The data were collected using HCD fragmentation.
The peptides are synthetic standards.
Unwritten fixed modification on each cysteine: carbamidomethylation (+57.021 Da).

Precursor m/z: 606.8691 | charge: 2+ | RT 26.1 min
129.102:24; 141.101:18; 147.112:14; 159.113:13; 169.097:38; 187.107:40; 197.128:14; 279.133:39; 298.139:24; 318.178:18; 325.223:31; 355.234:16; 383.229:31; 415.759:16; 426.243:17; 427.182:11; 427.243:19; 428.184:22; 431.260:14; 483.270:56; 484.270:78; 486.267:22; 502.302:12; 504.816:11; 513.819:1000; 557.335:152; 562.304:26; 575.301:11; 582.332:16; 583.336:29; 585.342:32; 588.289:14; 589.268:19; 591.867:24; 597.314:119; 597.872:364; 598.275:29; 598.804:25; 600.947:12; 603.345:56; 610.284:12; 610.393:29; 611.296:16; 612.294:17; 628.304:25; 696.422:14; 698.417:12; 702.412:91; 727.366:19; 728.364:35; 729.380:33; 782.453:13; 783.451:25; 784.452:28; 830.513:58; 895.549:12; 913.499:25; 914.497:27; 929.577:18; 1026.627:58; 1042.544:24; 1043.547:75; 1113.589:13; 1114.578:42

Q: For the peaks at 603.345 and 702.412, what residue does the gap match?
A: For a gap of 99.067, the match is valine (V), with residue mass 99.068.

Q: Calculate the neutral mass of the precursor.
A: Take the m/z, subtract 1.00728, multiply what remains by 2, and you get 1211.724 Da.

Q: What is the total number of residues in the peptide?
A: The peptide is 13 residues long.

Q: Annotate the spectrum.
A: y1 +K (147.112), y4 +GGG (318.178), y5 +L (431.260), y6 +A (502.302), y7 +T (603.345), y8 +V (702.412), y9 +K (830.513), y9^2 (415.759), y10 +V (929.577), y11 +P (1026.627), y11^2 (513.819), y12^2 +S (557.335), b2 +VS (187.107), b4 +PV (383.229), b6 +KV (610.393), y1-H2O (129.102), y7-H2O (585.342), y11-H2O^2 (504.816), b2-H2O (169.097), a2 (159.113), a4 (355.234), internal PV (197.128), internal PVK (325.223)

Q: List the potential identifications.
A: VSPVKVTALGGGK - 0.99